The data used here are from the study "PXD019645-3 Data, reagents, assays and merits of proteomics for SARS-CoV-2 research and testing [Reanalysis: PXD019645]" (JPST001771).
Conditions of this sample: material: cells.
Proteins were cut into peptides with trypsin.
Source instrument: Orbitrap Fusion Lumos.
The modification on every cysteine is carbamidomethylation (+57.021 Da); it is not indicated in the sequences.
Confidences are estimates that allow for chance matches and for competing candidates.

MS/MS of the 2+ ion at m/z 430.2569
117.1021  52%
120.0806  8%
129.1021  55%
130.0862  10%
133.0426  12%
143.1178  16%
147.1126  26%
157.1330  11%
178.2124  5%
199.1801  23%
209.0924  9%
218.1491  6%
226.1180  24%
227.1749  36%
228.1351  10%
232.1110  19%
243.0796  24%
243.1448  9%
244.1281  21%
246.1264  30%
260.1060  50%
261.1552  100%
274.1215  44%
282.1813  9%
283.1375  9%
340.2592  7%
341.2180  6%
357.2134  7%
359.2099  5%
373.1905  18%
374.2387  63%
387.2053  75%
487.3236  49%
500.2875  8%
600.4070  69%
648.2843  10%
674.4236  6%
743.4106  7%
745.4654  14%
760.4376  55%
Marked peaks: y1+ +K at 147.1126 | y2+ +N at 261.1552 | y3+ +I at 374.2387 | y4+ +L at 487.3236 | y5+ +L at 600.4070 | y6+ +C at 760.4376 | b2+ +VC at 260.1060 | b3+ +L at 373.1905 | y1-H2O+ at 129.1021 | y1-NH3+ at 130.0862 | y2-H2O+ at 243.1448 | y2-NH3+ at 244.1281 | y3-NH3+ at 357.2134 | y6-NH3+ at 743.4106 | a2+ at 232.1110 | int(LL-CO) at 199.1801 | int(LL) at 227.1749 | int(IN) at 228.1351 | int(CL-CO) at 246.1264 | int(CL) at 274.1215 | int(LLI) at 340.2592 | int(LIN) at 341.2180 | int(CLL) at 387.2053 | int(CLLI) at 500.2875 | immonium C(cam) at 133.0426
Rank 1: VCLLINK
Match confidence: 0.80
Close rivals: VCLLLNK (0.20)